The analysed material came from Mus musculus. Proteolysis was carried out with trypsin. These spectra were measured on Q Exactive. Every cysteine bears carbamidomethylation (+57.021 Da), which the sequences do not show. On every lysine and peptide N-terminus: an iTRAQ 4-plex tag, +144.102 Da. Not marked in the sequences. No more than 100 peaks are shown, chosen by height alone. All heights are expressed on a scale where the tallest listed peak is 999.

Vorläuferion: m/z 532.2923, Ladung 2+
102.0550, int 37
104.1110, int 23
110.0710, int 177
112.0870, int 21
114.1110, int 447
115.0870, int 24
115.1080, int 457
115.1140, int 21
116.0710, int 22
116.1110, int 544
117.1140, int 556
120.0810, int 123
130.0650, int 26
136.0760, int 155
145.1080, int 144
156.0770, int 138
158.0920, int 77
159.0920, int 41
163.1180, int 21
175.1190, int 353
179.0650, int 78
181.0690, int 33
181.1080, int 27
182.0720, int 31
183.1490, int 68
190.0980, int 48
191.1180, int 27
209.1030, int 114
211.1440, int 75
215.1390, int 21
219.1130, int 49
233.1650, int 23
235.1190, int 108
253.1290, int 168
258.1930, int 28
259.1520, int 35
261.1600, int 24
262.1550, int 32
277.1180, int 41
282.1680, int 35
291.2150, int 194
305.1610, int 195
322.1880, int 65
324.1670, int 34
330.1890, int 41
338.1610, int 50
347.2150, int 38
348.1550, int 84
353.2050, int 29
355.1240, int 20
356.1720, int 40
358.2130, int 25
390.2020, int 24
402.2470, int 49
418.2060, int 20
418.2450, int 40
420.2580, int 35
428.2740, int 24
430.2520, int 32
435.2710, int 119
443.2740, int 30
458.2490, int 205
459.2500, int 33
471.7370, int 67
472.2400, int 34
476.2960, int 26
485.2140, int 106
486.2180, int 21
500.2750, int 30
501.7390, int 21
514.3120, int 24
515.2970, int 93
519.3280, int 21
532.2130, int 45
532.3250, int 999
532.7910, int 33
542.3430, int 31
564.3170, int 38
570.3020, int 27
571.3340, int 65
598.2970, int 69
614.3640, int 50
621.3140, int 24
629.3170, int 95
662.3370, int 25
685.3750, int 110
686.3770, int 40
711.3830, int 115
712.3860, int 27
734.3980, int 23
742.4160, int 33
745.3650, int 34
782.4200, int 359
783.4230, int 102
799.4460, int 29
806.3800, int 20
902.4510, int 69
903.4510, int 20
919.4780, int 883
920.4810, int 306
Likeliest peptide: HAFEIFR
Reliability: 0.99
Modified residues: only the fixed ones
Chemical formula: C48[13C]3H74N13[15N]O11
Calculated mass: 1062.5732 Da
Share of listed intensity explained: 43%
Cleavages seen: 6 of 6
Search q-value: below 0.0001
Observed mass: 1062.570 Da
Labelled peaks: Imm-E = 102.0550, Imm-H = 110.0710, Imm-R-NH3 = 112.0870, reporter ion = 114.1110, reporter ion = 115.1080, reporter ion = 115.1140, reporter ion = 116.1110, reporter ion = 117.1140, Imm-F = 120.0810, intact tag = 145.1080, y1-NH3 = 158.0920, y1 = 175.1190, b1 = 282.1680, y2-NH3 = 305.1610, y2 = 322.1880, int AFE = 348.1550, b2 = 353.2050, int FEI = 390.2020, y3-NH3 = 418.2450, y3 = 435.2710, b3 = 500.2750, y4 = 564.3170, b4 = 629.3170, y5 = 711.3830, y5 iso1 = 712.3860, y6 = 782.4200, y6 iso1 = 783.4230